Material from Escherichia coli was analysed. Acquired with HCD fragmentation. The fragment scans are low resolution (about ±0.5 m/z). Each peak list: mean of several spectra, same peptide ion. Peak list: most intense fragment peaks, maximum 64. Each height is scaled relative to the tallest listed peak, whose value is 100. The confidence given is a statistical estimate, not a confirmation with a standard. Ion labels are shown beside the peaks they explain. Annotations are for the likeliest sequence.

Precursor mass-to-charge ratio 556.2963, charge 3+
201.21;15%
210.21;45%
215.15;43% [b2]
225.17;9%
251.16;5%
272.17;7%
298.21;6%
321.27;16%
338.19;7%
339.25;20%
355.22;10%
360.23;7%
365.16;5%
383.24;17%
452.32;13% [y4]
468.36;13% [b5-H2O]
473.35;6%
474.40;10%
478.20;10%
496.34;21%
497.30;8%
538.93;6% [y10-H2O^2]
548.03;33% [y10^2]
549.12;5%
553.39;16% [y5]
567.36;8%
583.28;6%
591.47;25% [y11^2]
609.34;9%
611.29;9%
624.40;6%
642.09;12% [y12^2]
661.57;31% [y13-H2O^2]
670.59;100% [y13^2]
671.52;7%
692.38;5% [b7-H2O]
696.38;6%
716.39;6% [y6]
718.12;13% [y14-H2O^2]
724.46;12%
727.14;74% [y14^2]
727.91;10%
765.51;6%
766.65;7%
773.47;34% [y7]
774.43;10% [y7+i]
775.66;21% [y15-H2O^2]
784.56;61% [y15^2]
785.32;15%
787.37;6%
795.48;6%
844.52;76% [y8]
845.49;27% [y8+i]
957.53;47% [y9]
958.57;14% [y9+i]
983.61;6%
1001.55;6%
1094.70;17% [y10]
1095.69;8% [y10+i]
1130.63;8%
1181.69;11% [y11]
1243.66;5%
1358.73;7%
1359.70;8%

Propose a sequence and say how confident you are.
  VDIGTSHIAGYTL[Label:13C(6)]EGK (0.99)

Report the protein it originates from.
Erythronate-4-phosphate dehydrogenase (pdxB, P05459), residues 248 to 263.